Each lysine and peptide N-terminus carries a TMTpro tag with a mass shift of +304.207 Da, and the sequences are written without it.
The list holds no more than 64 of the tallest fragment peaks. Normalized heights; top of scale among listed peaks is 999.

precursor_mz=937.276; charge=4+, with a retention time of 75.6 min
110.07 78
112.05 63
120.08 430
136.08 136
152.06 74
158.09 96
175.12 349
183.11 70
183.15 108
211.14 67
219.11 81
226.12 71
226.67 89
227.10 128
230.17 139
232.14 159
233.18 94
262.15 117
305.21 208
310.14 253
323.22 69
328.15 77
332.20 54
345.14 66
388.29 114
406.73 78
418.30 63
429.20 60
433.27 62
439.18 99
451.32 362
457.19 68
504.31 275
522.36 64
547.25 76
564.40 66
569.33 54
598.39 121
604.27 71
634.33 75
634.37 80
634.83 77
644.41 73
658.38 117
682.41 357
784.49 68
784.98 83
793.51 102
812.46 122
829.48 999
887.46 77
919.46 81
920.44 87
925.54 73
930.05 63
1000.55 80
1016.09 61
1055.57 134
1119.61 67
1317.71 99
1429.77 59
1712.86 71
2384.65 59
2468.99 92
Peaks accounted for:
829.48 b4
120.08 imm(F)
451.32 y1
682.41 b3
310.14 internal PET-H2O
305.21 cleaved tag
136.08 imm(Y)
1055.57 b6
793.51 y4
784.98 y8++ isotope
328.15 internal PET
604.27 internal PETEF
457.19 internal PETE
784.49 y8++
564.40 y2
930.05 y10++
1016.09 y12++
569.33 b2
332.20 internal FIA
Best hit: TYLFPETEFIAVTAYQNDKITQLK (0.90)
Modifications: only the fixed ones | Molecular formula: C156[13C]21H276N32[15N]6O49 | Theoretical neutral mass: 3745.0800 Da | Explained intensity: 46% | Bonds covered: 10 of 23 | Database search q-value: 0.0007 | Protein match: T-box transcription factor TBX3 (TBX3, O15119) | Taxon: Homo sapiens | Measured neutral mass: 3745.075 Da | Residues the ladder does not order: T1-Y2, P5-E6, T7-V12, T13-A14, Y15-Q16, N17-I20, T21-Q22

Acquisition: Sampled organism(s): Homo sapiens. Sample details: strain: LNCaP; material: nuclear lysate. Enzyme used for proteolysis: trypsin. The peptide ions were fragmented by HCD; the mass spectrometer was Orbitrap Exploris 480.